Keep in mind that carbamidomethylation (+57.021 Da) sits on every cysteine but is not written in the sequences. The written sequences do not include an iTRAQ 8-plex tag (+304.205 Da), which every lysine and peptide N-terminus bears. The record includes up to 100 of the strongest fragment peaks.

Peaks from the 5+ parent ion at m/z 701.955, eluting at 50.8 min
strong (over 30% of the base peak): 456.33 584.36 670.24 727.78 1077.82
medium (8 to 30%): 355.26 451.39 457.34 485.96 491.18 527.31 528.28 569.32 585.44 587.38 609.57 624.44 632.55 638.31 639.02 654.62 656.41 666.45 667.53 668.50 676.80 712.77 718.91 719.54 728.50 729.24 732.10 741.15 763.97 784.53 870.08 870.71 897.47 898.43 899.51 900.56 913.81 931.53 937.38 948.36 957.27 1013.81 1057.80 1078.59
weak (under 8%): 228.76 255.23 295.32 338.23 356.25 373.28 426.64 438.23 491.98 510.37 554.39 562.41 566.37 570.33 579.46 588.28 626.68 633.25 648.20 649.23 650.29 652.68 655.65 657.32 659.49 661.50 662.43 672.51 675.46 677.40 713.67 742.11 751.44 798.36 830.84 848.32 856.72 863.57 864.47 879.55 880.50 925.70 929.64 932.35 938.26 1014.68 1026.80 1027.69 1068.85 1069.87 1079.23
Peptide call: DKEPTQM[Oxidation]PCNSLQPEQVDSLQPSPR - almost certain, 99%
Mods: oxidation on M7
Molecular formula: C133[13C]14H241N41[15N]2O51S2
Calculated mass: 3504.7438 Da
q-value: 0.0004
Protein match: Marker of proliferation Ki-67 (Mki67, D4A0Y6)
Observed mass: 3504.739 Da
Residues whose order the peaks leave open: D1-Q6, P8-N10, P14-D18, S19-L20, P22-R25
Peak labels: 456.33 -> y4 | 584.36 -> y5 | 784.53 -> y7 | 676.80 -> y12++ | 741.15 -> y13++ | 654.62 -> b6++ | 727.78 -> b7++ | 913.81 -> b10++ | 957.27 -> b11++ | 1013.81 -> b12++ | 1077.82 -> b13++ | 566.37 -> y5-H2O | 457.34 -> y4 13C | 585.44 -> y5 13C

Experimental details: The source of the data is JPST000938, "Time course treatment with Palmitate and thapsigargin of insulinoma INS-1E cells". The analysed material came from Rattus rattus. Conditions of this sample: material: INS-1E insulinoma cells; strain: INS-1E. The proteins were cleaved with trypsin. Acquired on LTQ Orbitrap Velos with CID. The fragment scans are low resolution (about ±0.5 m/z).